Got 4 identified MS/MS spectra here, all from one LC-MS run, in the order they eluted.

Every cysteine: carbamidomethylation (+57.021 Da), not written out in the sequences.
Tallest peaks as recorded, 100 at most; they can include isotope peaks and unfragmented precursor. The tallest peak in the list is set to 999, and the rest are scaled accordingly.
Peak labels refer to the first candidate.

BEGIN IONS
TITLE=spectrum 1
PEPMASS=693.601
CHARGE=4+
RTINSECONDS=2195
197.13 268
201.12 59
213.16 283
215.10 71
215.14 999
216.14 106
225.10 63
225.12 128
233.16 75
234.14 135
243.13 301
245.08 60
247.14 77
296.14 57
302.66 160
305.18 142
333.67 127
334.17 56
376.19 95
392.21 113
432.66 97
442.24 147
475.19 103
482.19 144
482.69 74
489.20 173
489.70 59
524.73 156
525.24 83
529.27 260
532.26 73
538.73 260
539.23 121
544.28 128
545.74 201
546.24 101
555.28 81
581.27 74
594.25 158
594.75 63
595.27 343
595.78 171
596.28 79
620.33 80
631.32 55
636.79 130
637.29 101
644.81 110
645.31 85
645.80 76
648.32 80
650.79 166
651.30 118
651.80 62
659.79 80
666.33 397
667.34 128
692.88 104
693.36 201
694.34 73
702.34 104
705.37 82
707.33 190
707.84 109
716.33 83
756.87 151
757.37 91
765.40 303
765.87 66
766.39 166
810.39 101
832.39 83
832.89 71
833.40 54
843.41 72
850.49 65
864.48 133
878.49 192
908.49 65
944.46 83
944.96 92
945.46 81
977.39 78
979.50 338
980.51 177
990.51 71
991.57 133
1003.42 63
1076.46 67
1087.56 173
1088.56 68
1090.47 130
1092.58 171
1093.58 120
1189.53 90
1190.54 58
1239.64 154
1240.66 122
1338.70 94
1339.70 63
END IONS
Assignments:
234.14: y2 +SK
305.18: y3 +A
442.24: y4 +H
529.27: y5 +S
666.33: y6 +H
333.67: y6^2+
765.40: y7 +V
864.48: y8 +V
979.50: y9 +D
1092.58: y10 +L
1239.64: y11 +F
620.33: y11^2+
1338.70: y12 +V
243.13: b2 +EL
659.79: b11^2+
716.33: b12^2+ +I
765.87: b13^2+ +V
648.32: y6-H2O
225.12: b2-H2O
594.25: b10-H2O^2+
650.79: b11-H2O^2+
707.33: b12-H2O^2+
756.87: b13-H2O^2+
944.46: b16-H2O^2+
215.14: a2
213.16: internal-LV
215.10: internal-VD
225.10: internal-HS
245.08: internal-DE
247.14: internal-VF
296.14: internal-SHA
376.19: internal-FLD
216.14: a2 isotope
334.17: y6^2+ isotope
594.75: b10-H2O^2+ isotope
651.30: b11-H2O^2+ isotope
651.80: b11-H2O^2+ 2nd isotope
667.34: y6 isotope
707.84: b12-H2O^2+ isotope
757.37: b13-H2O^2+ isotope
944.96: b16-H2O^2+ isotope
945.46: b16-H2O^2+ 2nd isotope
980.51: y9 isotope
1093.58: y10 isotope
1240.66: y11 isotope
1339.70: y12 isotope
Shortlist:
1) ELVDECHHQGIIVFLDVVHSHASK as its M+2 isotope (almost certain, 99%)

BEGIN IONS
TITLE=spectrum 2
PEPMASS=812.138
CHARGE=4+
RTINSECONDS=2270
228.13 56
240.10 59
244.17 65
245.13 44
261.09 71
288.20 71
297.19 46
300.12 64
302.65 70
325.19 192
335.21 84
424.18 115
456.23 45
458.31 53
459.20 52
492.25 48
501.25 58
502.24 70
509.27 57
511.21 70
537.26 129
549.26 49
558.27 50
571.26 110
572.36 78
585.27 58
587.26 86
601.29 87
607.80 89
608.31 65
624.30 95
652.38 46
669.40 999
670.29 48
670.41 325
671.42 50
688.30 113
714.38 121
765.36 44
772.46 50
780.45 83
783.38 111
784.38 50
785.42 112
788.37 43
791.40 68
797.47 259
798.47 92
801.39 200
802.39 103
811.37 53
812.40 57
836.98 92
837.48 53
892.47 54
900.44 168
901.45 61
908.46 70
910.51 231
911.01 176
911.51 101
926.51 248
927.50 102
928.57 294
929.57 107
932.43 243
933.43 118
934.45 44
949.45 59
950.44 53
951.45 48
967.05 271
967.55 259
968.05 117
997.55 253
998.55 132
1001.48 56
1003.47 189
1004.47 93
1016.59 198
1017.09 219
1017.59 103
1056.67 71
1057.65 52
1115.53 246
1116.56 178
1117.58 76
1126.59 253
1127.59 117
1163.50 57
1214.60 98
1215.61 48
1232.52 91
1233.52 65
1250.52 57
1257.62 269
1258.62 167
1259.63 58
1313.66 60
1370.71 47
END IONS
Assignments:
288.20: y2 +IR
458.31: y4 +GL
572.36: y5 +N
669.40: y6 +P
335.21: y6^2+
797.47: y7 +Q
926.51: y8 +E
997.55: y9 +A
1126.59: y10 +E
1257.62: y11 +M
1370.71: y12 +I
791.40: y14^2+ +PN
459.20: b4
587.26: b5 +Q
688.30: b6 +T
801.39: b7 +L
932.43: b8 +M
1003.47: b9 +A
502.24: b9^2+
1163.50: b10 +C
1250.52: b11 +S
652.38: y6-NH3
670.29: b6-H2O
783.38: b7-H2O
1232.52: b11-H2O
228.13: internal-NI
245.13: internal-LM
261.09: internal-ME
300.12: internal-SPD
325.19: internal-PNI
424.18: internal-PDPN
456.23: internal-PNIM
537.26: internal-PDPNI
585.27: internal-PNIME
670.41: y6 isotope
784.38: b7-H2O isotope
798.47: y7 isotope
802.39: b7 isotope
927.50: y8 isotope
933.43: b8 isotope
998.55: y9 isotope
1004.47: b9 isotope
1127.59: y10 isotope
1233.52: b11-H2O isotope
1258.62: y11 isotope
1259.63: y11 2nd isotope
Shortlist:
1) SYAHQTLMACSISPDPNIMEAEQPNGLIR as its M+2 isotope (almost certain, 99%)

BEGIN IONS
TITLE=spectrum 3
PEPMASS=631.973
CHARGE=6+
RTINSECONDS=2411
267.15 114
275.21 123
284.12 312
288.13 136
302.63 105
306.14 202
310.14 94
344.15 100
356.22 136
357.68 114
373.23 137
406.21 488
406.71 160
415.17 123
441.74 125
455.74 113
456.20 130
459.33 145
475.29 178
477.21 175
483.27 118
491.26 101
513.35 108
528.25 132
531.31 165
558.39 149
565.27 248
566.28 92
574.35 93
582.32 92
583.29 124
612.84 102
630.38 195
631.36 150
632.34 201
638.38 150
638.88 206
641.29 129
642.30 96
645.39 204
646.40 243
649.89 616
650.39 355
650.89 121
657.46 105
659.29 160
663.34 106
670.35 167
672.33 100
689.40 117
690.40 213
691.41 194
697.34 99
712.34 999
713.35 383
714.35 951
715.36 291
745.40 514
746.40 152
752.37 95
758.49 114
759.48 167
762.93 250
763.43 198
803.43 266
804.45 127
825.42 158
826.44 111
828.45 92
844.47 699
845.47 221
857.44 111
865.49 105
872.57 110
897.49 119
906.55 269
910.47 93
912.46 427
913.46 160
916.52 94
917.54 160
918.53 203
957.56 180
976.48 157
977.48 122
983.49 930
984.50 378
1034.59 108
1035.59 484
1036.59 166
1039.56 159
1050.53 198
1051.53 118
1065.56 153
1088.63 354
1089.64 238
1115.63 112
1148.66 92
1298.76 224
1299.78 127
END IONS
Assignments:
275.21: y2 +KK
459.33: y4 +AL
558.39: y5 +V
657.46: y6 +V
1088.63: y10
1298.76: y12 +PI
649.89: y12^2+
762.93: y14^2+ +PE
828.45: y15^2+ +M
641.29: b6
650.39: y12^2+ isotope
650.89: y12^2+ 2nd isotope
763.43: y14^2+ isotope
1089.64: y10 isotope
1299.78: y12 isotope
Shortlist:
1) ANPTEQMDDSVGVEEPEGMLMPEPISESQVVALKK as its M+2 isotope (highly likely, 90%)

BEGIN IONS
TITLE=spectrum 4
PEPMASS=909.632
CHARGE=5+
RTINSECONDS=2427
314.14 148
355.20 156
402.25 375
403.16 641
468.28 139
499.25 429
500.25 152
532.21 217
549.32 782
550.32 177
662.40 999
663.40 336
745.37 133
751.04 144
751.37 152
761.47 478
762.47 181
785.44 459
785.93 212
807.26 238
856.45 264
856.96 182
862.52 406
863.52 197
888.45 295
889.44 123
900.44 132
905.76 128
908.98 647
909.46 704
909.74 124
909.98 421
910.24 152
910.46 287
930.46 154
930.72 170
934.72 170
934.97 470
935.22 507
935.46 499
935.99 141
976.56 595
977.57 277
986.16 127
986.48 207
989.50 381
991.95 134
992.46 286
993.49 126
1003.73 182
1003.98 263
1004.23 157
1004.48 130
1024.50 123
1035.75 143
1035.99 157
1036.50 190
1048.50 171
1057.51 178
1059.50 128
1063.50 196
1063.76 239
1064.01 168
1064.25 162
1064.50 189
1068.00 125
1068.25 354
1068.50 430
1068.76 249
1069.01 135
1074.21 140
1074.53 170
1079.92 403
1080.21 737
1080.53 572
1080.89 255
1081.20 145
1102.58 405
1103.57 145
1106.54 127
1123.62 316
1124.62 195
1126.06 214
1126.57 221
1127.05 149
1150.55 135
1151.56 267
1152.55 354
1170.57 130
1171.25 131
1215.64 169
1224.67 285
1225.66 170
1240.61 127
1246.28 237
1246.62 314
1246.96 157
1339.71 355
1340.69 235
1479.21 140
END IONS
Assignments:
402.25: y4
549.32: y5 +F
662.40: y6 +L
761.47: y7 +V
862.52: y8 +T
976.56: y9 +N
1123.62: y10 +F
1224.67: y11 +T
1339.71: y12 +D
856.45: y15^2+ +PFK
1057.51: y19^2+
1126.06: y20^2+ +H
751.04: y20^3+
986.16: y26^3+
403.16: b3 +CLE
532.21: b4 +E
807.26: b6 +CD
1068.50: b28^3+
314.14: internal-PES
499.25: internal-PESGK
500.25: internal-PESGK isotope
550.32: y5 isotope
663.40: y6 isotope
751.37: y20^3+ isotope
762.47: y7 isotope
856.96: y15^2+ isotope
863.52: y8 isotope
977.57: y9 isotope
1124.62: y10 isotope
1126.57: y20^2+ isotope
Shortlist:
1) CLEECDPESGKPAIYEVEGKHEDGTPFKDTFNTVLFAVGR as its M+2 isotope (almost certain, 99%)

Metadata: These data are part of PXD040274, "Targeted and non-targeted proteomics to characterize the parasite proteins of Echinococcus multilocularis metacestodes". Sample organism: Echinococcus multilocularis. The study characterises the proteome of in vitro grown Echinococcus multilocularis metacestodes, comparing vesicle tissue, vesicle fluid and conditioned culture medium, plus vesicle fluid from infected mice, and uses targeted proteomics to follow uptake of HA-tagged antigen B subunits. Sample details: material: metacestode vesicle tissue; method: nanoLC C18, Q Exactive, data-dependent label-free. Enzyme used for proteolysis: trypsin. Precursor fragmentation: HCD.